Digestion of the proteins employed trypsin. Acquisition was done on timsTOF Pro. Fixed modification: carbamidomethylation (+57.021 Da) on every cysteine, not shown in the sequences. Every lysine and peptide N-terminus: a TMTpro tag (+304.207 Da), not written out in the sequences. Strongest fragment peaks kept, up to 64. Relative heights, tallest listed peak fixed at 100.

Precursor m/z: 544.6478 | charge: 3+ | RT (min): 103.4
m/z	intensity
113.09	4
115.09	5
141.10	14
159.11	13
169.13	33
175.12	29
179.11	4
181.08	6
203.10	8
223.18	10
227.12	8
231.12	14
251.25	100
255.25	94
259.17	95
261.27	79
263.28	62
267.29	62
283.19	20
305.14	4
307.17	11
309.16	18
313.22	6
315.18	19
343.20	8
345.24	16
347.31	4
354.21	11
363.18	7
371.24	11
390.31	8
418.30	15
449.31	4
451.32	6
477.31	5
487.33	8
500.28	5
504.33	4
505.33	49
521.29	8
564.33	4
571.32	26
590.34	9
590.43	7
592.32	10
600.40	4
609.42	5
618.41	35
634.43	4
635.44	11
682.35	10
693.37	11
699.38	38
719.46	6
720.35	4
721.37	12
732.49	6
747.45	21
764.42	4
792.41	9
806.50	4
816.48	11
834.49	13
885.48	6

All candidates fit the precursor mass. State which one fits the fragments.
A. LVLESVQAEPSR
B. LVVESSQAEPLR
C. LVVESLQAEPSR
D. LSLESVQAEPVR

D
The number of matched b and y ions is 2 for A, 2 for B, 2 for C and 11 for D.

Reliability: very high, 99%
What each peak is: 175.12 -> y1; 354.21 -> y3-NH3; 371.24 -> y3; 390.31 -> a1; 418.30 -> b1; 487.33 -> b2-H2O; 500.28 -> y4; 505.33 -> b2; 571.32 -> y5; 590.43 -> a3; 600.40 -> b3-H2O; 618.41 -> b3; 682.35 -> y6-NH3; 699.38 -> y6; 719.46 -> a4; 747.45 -> b4; 806.50 -> a5; 816.48 -> b5-H2O; 834.49 -> b5; 885.48 -> y8